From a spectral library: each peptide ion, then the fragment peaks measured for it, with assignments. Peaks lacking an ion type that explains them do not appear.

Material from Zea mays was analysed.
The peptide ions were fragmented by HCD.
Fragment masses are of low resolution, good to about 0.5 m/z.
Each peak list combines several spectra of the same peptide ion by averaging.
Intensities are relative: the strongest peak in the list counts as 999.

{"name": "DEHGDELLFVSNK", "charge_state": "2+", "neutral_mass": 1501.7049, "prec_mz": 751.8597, "peakList": [[348.24, 999, "y3"], [364.16, 276, "b3-H2O"], [439.21, 261, "b4"], [594.41, 472, "y5"], [685.62, 146, "y12-H2O(2+)"], [743.23, 219, "precursor-H2O(2+)"], [768.45, 175, "a7"], [796.43, 719, "b7"], [909.45, 807, "b8"], [910.47, 299, "b8 isotope"], [1028.60, 138, "a9"], [1056.58, 652, "b9"], [1057.58, 234, "b9 isotope"], [1121.66, 712, "y10"], [1258.78, 61, "y11"]]}
How sure: very high

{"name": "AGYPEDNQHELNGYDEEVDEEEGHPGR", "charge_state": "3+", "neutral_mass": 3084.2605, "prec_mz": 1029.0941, "peakList": [[135.98, 999, "Y immonium"], [175.14, 70, "y1"], [329.29, 604, "y3"], [466.42, 84, "y4"], [523.34, 221, "y5"], [524.35, 48, "y5 isotope"], [562.92, 85, "y10(2+)"], [652.41, 127, "y6"], [653.39, 50, "y6 isotope"], [781.44, 122, "y7"], [850.45, 83, "y15-H2O(2+)"], [910.52, 197, "y8"], [911.48, 115, "y8 isotope"], [932.47, 348, "y24(3+)"], [1025.50, 322, "y9"], [1026.49, 123, "y9 isotope"], [1106.26, 129, "y19(2+)"], [1124.55, 216, "y10"], [1125.55, 97, "y10 isotope"], [1227.33, 65, "y21(2+)"], [1253.59, 69, "y11"], [1382.70, 91, "y12"], [1383.69, 90, "y12 isotope"], [1398.00, 522, "y24(2+)"], [1497.72, 64, "y13"]]}
How sure: very high

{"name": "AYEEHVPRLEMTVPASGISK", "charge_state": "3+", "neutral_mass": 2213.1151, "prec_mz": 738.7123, "peakList": [[136.02, 558, "Y immonium"], [147.15, 242, "y1"], [207.19, 590, "a2"], [234.19, 480, "y2"], [330.24, 111, "y7(2+) or y3-NH3"], [364.27, 120, "b3"], [386.32, 117, "y4-H2O"], [404.30, 117, "y4"], [491.47, 206, "y5"], [630.35, 327, "b5"], [659.48, 714, "y7"], [660.52, 280, "y7 isotope"], [678.55, 149, "b11(2+)"], [701.39, 135, "a6"], [732.76, 150, "precursor-H2O(3+)"], [743.61, 999, "y14(2+)"], [769.60, 255, "b13-H2O(2+)"], [778.68, 321, "b13(2+)"], [793.19, 556, "y15(2+)"], [861.68, 569, "y16(2+)"], [925.95, 303, "y17(2+)"], [934.73, 165, "b17(2+)"], [990.75, 540, "y18(2+) or y10"], [1555.81, 161, "b13"]]}
How sure: very high